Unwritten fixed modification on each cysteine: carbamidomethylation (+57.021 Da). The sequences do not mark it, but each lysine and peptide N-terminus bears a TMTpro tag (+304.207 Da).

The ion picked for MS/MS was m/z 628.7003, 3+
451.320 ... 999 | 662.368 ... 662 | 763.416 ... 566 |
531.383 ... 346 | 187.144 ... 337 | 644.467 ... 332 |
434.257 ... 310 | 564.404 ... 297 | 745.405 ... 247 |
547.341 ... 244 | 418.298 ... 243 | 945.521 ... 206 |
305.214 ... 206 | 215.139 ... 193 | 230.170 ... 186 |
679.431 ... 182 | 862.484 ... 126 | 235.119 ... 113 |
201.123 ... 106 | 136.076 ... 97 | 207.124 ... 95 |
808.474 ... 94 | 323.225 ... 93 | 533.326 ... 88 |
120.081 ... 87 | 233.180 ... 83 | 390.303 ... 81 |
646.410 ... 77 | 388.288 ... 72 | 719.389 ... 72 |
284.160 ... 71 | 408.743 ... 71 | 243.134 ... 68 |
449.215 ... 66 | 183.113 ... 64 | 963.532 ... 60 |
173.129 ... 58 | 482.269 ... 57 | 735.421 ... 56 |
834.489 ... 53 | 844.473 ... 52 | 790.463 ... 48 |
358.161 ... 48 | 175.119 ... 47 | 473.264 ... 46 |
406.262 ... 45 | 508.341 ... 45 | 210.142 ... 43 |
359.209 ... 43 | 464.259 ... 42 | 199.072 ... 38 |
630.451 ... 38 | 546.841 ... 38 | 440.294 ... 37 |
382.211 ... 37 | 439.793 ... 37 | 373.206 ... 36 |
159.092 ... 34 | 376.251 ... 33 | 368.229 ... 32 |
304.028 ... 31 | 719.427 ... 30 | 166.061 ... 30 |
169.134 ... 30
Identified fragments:
y1 451.320
y2 564.404
y3 679.431
y4 808.474
b1 434.257
b2 547.341
b3 662.368
b4 763.416
b5 862.484
b6 963.532
y4-H2O 790.463
b4-H2O 745.405
b5-H2O 844.473
b6-H2O 945.521
a1 406.262
a4 735.421
a5 834.489
TV-CO internal 173.129
TV-H2O internal 183.113
TL-CO internal 187.144
TV internal 201.123
TL internal 215.139
LE internal 243.134
LED internal 358.161
whole tag 305.214
Candidates:
  ELDTVTLEDIK, 99%
Precursor mass error: +2.2 ppm
Intensity explained: 63%
Cleavages seen: 10 of 10
Source protein: 26S proteasome non-ATPase regulatory subunit 3 (Psmd3, A6HIT6)
Position in protein: 62-72
Observed mass: 1883.079 Da

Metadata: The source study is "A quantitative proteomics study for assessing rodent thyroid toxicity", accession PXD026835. The sample was obtained from Rattus norvegicus. Sample conditions: strain: Wistar (RjHan:WI), male; material: liver; fraction: 2. The proteins were cleaved with trypsin. Spectra were acquired by HCD fragmentation; the instrument was Q Exactive HF.